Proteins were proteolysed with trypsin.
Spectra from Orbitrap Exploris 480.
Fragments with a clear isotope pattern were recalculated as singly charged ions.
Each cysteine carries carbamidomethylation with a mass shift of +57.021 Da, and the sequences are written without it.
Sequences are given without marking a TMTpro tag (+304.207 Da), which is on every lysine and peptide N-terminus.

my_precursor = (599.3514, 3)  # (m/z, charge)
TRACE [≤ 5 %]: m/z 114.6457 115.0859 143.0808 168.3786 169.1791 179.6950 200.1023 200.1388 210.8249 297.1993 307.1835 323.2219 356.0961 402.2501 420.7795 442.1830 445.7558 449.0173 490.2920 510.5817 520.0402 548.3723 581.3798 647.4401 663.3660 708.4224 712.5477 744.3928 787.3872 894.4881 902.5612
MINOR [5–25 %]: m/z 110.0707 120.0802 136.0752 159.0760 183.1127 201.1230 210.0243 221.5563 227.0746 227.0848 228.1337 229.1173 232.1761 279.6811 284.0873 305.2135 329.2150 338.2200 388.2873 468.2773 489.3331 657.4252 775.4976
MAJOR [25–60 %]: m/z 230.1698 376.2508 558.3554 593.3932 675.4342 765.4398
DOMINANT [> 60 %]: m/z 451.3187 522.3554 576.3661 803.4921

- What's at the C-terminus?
  Lysine, symbol K.

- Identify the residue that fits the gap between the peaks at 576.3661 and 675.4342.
  gap=99.0681; residue=valine (V); residue mass=99.0684

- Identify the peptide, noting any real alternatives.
  ALSVQVEGDAAK
Confidence: very high, 99%

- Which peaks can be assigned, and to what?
  451.3187 -> y1, 522.3554 -> y2, 593.3932 -> y3, 297.1993 -> y3^2+, 708.4224 -> y4, 765.4398 -> y5, 894.4881 -> y6, 376.2508 -> b1, 489.3331 -> b2, 576.3661 -> b3, 675.4342 -> b4, 803.4921 -> b5, 902.5612 -> b6, 558.3554 -> b3-18, 657.4252 -> b4-18, 548.3723 -> a3, 647.4401 -> a4, 775.4976 -> a5, 115.0859 -> internal-AA-28, 143.0808 -> internal-AA, 183.1127 -> internal-LS-18, 200.1388 -> internal-VQ-28, 201.1230 -> internal-LS, 228.1337 -> internal-VQ, 229.1173 -> internal-VE, 305.2135 -> whole tag

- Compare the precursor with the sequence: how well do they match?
  The mass error is -0.7 ppm, as the calculated m/z is 599.3518.

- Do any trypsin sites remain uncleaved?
  No.

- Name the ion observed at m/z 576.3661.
  m/z 576.3661 represents b3, namely the first 3 residues (ALS), charge 1+.

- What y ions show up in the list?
  y1, y2, y3, y4, y5 and y6.